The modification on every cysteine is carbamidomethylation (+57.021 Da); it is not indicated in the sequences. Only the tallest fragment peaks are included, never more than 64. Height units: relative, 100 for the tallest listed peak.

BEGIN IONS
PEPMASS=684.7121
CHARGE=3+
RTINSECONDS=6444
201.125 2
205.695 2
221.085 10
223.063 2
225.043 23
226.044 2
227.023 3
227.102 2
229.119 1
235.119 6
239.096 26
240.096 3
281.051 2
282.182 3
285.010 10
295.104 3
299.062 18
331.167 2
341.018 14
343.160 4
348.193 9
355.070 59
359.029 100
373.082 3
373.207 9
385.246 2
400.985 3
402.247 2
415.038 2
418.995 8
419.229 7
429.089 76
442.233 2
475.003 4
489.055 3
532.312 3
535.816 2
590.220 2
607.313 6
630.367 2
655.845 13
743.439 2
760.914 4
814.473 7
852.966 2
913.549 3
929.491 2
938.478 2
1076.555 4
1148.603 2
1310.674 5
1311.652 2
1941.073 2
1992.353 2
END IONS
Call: FK[Lactyl]ALPLPHFDTINLPEK, probability 0.40; alternatively something else, probability 0.60
Identified fragments: 331.167 b2-NH3+, 348.193 b2+, 373.207 y3+, 419.229 b3+, 532.312 b4+, 607.313 y10++, 655.845 y11++, 760.914 y13++, 814.473 y7+, 852.966 y15++, 929.491 y8+, 1076.555 y9+, 1310.674 y11+

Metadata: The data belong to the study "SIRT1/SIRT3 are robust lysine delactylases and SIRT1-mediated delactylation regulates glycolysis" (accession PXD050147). Sample: Homo sapiens. Experimental condition: strain: HepG2; material: cells; health: hepatoblastoma; genotype: SIRT1 knockout; extract: lysine lactylation peptide enrichment (pan anti-Kla). Proteolytic enzyme: trypsin. Peptides were fragmented with HCD and the spectra were recorded on Q Exactive HF.